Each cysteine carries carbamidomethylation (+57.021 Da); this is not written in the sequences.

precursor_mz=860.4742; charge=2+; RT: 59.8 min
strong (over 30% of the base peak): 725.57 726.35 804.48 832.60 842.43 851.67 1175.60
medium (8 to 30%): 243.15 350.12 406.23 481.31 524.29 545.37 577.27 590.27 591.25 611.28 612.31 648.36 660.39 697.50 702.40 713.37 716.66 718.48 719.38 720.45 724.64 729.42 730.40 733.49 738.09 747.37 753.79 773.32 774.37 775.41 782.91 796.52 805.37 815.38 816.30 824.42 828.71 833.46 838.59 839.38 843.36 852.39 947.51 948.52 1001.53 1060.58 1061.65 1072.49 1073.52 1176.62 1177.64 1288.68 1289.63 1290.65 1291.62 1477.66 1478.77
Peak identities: {"y5": 577.27, "y6 +A": 648.36, "y7 +A": 719.38, "y8 +L": 832.60, "y9 +D": 947.51, "y10 +L": 1060.58, "y11 +D": 1175.60, "y12 +L": 1288.68, "y13(2+) +M[+15.9949]": 718.48, "b7": 660.39, "b8 +L": 773.32, "b10 +DL": 1001.53, "b11 +A": 1072.49, "y7-17": 702.40, "p-18(2+)": 851.67, "y7 M+1": 720.45, "y8 M+1": 833.46, "y9 M+1": 948.52, "y10 M+1": 1061.65, "b11 M+1": 1073.52, "y11 M+1": 1176.62, "y12 M+1": 1289.63}
Best candidate: GGVAM[+15.9949]LDLDLAAFLAVK
P(correct): 0.99
Not ruled out: -
Chemical formula: C78H130N18O23S
Intensity explained: 39%
Bond coverage: 9 of 16
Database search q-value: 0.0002
Measured neutral mass: 1718.934 Da
Residues whose order the peaks leave open: G1-A4, F13-K17

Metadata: Conditions of this sample: run type: standard; material: synthetic tryptic peptide pool. Acquired on Orbitrap Fusion ETD with CID. Fragment m/z values are accurate only to about 0.5. Origin: chemical peptide synthesis.